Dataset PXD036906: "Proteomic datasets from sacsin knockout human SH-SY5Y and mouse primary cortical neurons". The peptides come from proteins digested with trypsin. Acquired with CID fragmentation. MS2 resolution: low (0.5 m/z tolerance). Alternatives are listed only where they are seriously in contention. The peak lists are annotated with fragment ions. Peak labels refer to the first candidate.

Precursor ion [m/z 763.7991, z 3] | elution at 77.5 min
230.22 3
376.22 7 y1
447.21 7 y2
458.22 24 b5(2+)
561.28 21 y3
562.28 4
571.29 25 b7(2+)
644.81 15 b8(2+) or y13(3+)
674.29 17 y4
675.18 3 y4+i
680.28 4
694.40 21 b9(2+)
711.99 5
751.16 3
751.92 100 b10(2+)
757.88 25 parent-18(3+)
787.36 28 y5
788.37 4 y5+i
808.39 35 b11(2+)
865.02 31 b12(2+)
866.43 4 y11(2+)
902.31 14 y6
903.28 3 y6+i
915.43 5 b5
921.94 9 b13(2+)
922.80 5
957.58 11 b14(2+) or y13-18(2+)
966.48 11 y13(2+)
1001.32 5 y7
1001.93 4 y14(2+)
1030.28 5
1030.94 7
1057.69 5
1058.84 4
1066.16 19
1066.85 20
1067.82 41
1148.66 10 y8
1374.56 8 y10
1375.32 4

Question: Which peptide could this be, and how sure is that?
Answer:
1. (+229.16)-GASLK(+229.16)PEFVDIINAK(+229.16) (99%)

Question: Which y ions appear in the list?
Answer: y1, y2, y3, y4, y5, y6, y7, y8, y10, y11, y13 and y14.